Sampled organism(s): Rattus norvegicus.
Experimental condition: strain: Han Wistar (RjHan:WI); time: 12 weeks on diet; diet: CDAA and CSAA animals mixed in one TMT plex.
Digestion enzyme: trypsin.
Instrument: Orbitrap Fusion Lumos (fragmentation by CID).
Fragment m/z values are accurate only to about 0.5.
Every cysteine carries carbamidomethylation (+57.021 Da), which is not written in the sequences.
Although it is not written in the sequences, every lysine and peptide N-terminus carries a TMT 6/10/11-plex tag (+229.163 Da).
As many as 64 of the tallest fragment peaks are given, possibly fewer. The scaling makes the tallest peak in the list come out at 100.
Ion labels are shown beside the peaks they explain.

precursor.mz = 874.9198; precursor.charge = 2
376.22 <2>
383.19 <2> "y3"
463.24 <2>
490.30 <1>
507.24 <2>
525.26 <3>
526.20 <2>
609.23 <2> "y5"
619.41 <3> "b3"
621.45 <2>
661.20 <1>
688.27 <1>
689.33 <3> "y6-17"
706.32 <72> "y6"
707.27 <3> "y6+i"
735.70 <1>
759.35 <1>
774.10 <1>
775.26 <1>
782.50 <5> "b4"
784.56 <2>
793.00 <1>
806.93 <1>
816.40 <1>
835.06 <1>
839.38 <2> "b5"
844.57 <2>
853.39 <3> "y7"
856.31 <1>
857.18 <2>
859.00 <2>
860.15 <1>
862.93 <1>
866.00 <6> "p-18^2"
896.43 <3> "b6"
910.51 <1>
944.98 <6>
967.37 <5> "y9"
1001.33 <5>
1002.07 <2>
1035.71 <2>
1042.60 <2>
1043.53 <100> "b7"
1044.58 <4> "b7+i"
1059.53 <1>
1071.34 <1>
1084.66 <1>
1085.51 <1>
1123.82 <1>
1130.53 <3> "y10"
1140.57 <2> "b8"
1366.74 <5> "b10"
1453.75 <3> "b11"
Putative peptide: LFEYGGFPPESNY (secure, 99%)
PTMs: only the fixed ones; Elemental formula: C81[13C]4H114N15[15N]O24; Calculated monoisotopic mass: 1747.8296 Da; Precursor mass error: -2.6 ppm; Intensity explained: 78%; Bonds covered: 8 of 12; Cleavage: one end was not made by the enzyme; Stretches of unproven order: L1-E3, P9-E10, N12-Y13